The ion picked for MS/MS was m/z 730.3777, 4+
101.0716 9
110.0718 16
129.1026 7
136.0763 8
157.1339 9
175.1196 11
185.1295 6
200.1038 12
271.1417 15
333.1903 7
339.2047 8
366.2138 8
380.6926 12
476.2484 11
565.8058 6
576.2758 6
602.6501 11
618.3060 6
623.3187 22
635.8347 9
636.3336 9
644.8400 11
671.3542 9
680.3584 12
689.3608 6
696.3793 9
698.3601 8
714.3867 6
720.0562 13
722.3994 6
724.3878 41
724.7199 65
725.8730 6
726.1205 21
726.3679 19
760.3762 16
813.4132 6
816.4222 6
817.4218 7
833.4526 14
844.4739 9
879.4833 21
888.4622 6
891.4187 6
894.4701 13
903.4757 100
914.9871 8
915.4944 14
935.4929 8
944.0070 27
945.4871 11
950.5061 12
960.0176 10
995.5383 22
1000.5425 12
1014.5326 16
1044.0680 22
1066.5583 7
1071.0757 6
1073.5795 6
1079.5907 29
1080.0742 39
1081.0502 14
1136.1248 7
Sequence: ERDVLAELINRINEYAQMHFATER, 0.90
Mods: none | Precursor mass error: +10.7 ppm | Matched intensity: 25% | From protein: Hemerythrin family protein (DVU_3049, Q726Q7) | Taxon: Nitratidesulfovibrio vulgaris
Identified fragments:
ion	m/z
imm. Q	101.0716
imm. H	110.0718
imm. Y	136.0763
y1	175.1196
y6²⁺	380.6926
y4	476.2484
y5	623.3187
precursor-H2O⁴⁺	725.8730
precursor-NH3⁴⁺	726.1205
precursor-NH3⁴⁺ 13C	726.3679
y6	760.3762
b7	813.4132
b14²⁺	833.4526
y7	891.4187
b15²⁺	914.9871
b15²⁺ 13C	915.4944
b16²⁺	950.5061
b17²⁺	1014.5326
Probably mixed in: QQLQHIIATDASAIASIESNIEKLKQQLQDSAR, charge 5, m/z 730.40; its peaks: y3 333.1903, y5 576.2758, y6 689.3608, y7 817.4218, y9 1073.5795

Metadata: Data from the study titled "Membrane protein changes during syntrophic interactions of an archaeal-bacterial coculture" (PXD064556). Species listed for the study: Nitratidesulfovibrio vulgaris str. Hildenborough and Methanococcus maripaludis S2. The peptides come from proteins digested with trypsin. These are HCD spectra acquired on Orbitrap Exploris 480.